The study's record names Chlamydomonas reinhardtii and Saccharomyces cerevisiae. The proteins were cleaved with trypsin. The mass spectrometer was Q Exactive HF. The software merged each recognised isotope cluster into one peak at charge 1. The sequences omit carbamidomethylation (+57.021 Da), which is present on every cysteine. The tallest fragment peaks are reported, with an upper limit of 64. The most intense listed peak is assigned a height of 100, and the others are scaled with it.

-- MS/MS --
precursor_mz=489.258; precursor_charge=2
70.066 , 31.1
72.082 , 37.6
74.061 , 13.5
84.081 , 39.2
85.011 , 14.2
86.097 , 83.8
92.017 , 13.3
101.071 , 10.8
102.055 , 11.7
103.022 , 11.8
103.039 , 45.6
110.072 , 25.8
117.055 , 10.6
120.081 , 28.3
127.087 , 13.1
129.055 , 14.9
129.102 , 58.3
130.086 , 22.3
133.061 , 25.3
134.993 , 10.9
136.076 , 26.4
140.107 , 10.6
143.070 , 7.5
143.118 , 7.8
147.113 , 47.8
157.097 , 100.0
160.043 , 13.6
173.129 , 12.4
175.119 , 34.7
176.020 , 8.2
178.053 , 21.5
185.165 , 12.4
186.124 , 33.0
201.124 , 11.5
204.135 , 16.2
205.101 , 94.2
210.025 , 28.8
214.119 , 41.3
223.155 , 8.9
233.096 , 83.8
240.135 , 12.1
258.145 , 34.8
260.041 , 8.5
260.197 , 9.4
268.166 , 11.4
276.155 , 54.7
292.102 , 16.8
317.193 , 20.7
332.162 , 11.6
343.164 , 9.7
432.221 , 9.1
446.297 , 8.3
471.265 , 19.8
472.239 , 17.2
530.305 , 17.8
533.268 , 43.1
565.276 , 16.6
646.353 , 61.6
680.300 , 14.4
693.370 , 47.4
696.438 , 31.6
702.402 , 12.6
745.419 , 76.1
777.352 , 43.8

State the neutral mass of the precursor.
Taking the proton mass 1.00728 off the m/z and then multiplying by 2 gives 976.501 Da.

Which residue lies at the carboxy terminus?
R = arginine.

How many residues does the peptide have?
Peptide length = 9 residues.

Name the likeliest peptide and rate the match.
1. TMVLTDAAR, very high, 99%

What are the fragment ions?
205.101 a2, 86.097 imm L/I, 233.096 b2, 745.419 y7, 646.353 y6, 533.268 y5, 72.082 imm V, 175.119 y1, 317.193 y3, 74.061 a1, 332.162 b3, 432.221 y4

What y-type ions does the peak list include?
y1, y3, y4, y5, y6 and y7.

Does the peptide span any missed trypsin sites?
No, none.

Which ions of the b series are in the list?
b2 and b3.